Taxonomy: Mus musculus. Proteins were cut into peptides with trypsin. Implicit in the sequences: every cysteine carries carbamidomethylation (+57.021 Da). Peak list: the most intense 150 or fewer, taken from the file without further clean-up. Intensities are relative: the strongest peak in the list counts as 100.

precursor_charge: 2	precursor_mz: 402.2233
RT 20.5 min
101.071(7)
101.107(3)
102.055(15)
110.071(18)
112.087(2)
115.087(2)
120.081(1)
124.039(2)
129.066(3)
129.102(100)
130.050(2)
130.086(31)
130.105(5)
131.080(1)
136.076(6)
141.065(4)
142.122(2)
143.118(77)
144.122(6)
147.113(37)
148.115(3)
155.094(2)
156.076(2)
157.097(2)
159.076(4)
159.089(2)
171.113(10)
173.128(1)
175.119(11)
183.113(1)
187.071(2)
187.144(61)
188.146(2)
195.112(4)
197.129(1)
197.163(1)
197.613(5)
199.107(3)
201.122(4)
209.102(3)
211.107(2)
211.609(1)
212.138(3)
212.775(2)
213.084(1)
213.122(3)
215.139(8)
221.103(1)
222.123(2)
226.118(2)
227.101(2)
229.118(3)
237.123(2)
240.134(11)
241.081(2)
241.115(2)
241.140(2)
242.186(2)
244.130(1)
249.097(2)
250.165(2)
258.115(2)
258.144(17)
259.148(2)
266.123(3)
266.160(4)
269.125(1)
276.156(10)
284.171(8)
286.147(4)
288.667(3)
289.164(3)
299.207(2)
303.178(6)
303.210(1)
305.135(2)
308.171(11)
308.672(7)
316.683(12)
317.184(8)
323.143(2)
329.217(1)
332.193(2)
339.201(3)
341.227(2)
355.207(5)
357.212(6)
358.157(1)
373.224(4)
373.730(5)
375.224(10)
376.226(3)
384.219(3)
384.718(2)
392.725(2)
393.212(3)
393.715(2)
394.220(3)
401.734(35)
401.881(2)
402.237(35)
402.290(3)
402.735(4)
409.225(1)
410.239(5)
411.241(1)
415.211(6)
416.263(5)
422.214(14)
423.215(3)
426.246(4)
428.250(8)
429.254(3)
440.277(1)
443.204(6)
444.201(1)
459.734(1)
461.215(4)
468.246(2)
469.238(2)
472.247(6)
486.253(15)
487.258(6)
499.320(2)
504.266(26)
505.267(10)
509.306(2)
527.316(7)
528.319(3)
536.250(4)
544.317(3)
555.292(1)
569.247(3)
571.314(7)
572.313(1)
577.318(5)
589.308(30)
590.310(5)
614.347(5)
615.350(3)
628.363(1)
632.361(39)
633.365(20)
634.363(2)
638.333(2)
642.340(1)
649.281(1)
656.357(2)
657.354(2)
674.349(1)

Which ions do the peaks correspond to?
y_1+ (147.113) | y_2+ (284.171) | y_3+ (355.207) | y_4+ (426.246) | y_5+ (589.308) | b_2+ (215.139) | y_1-H2O+ (129.102) | y_1-NH3+ (130.086) | y_2-H2O+ (266.160) | b_2-H2O+ (197.129) | a_2+ (187.144) | int(YAAH) (443.204) | immonium K (101.107) | immonium H (110.071) | immonium Y (136.076) | y_1-H2O+ M+1 (130.105) | y_1+ M+1 (148.115) | a_2+ M+1 (188.146) | y_5+ M+1 (590.310)

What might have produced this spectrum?
TIYAAHK - very high, 98%

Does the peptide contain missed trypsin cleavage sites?
No missed sites.